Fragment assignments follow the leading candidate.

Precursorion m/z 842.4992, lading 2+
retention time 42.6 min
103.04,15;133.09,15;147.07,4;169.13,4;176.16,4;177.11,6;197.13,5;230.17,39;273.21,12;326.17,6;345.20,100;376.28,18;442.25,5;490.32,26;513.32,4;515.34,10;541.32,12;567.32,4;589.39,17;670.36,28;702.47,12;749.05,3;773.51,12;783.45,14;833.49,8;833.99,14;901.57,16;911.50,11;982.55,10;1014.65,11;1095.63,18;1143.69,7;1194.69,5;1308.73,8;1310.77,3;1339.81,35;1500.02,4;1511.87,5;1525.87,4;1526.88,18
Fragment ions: 376.28 = y1 | 490.32 = y2 | 589.39 = y3 | 702.47 = y4 | 773.51 = y5 | 901.57 = y6 | 1014.65 = y7 | 1143.69 = y8 | 1339.81 = y10 | 345.20 = b1 | 442.25 = b2 | 541.32 = b3 | 670.36 = b4 | 783.45 = b5 | 911.50 = b6 | 982.55 = b7 | 1095.63 = b8 | 1194.69 = b9 | 1308.73 = b10 | 513.32 = a3 | 833.49 = precursor-H2O++ | 833.99 = precursor-NH3++ | 169.13 = int PV-CO | 197.13 = int PV | 326.17 = int PVE | 230.17 = intact tag
Best candidate: (+229.16)-DPVEIQALVNK(+229.16) [confident]
Molecular formula: C70[13C]8H132N16[15N]2O22
Calculated mass: 1682.9973 Da
Backbone bonds with an ion: 10 of 10
Source protein: LYR motif-containing protein 4 (Lyrm4, Q8K215)
Organism: Mus musculus

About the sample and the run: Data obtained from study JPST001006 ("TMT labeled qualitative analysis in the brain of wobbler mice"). Sample: Mus musculus. Sample conditions: material: brain; tmt mix: wobbler and wild type; fraction: 12. The digest was prepared with trypsin. For these measurements the instrument was Q Exactive.